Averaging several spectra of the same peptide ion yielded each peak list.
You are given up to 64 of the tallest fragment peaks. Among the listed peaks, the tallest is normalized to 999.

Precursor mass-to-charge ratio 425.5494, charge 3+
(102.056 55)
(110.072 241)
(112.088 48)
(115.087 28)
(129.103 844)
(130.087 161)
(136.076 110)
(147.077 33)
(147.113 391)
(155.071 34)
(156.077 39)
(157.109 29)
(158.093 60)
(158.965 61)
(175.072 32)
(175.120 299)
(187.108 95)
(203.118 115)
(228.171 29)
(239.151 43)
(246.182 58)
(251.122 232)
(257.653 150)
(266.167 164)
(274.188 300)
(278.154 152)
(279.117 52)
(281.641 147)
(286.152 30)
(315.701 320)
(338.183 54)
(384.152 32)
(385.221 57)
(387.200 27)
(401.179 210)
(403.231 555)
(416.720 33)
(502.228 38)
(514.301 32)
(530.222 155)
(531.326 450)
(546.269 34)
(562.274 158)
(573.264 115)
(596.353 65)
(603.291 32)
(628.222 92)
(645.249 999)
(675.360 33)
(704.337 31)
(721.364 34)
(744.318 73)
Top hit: REDEDVKEVR
Confidence: 99%
Mods: none | Chemical formula: C51H87N17O21 | Backbone bonds with an ion: 8 of 9
Matched peaks:
imm E	102.06
imm R-NH3	112.09
y1-H2O	157.11
y1-NH3	158.09
y1	175.12
int VK	228.17
y4-NH3^2	257.65
y4^2	266.17
y2	274.19
b2	286.15
y5^2	315.70
b3-NH3	384.15
y3-H2O	385.22
b3	401.18
y3	403.23
a4	502.23
y4-NH3	514.30
b4	530.22
y4	531.33
b5-NH3	628.22
b5	645.25
b6	744.32

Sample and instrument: The material is from Escherichia coli. Spectra were acquired by HCD fragmentation.